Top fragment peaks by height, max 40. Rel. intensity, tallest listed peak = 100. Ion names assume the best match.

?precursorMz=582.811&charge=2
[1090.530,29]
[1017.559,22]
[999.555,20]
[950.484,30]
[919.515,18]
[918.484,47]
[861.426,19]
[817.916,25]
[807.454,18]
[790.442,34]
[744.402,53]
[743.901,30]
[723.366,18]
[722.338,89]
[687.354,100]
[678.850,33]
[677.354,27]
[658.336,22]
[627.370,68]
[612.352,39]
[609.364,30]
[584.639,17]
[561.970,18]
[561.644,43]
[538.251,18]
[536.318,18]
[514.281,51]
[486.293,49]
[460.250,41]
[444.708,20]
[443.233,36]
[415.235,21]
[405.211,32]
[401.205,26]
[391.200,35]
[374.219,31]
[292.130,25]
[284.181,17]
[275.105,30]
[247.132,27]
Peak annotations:
* 247.132 = y2 +VE
* 538.251 = y4 +YQ
* 950.484 = y8
* 401.205 = b4
* 514.281 = b5 +I
* 627.370 = b6 +L
* 790.442 = b7 +Y
* 918.484 = b8 +Q
* 1017.559 = b9 +V
* 609.364 = b6-H2O
* 999.555 = b9-H2O
* 486.293 = a5
* 391.200 = internal YQV
* 405.211 = internal LYQ
Plausible peptides:
- TLEGILYQVE (confidence 99%)
Modified residues: none; Share of listed intensity explained: 37%; Backbone bonds with an ion: 7 of 9; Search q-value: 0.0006; From protein: Fibrinogen gamma-B chain (FGG, P12799); Location: 66-75; Residues the ladder does not order: T1-L2, E3-G4

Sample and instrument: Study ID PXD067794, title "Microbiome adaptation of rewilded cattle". Source organism: Bos taurus. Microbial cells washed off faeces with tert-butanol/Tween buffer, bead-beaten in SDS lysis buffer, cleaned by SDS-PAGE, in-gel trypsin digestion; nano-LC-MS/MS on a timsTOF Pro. Experimental condition: material: feces; setting: rewilded free-ranging herd, forest and coastal foraging; extract: microbial cell protein, in-gel tryptic digest. Protein cleavage by trypsin. The spectra were recorded on timsTOF Pro.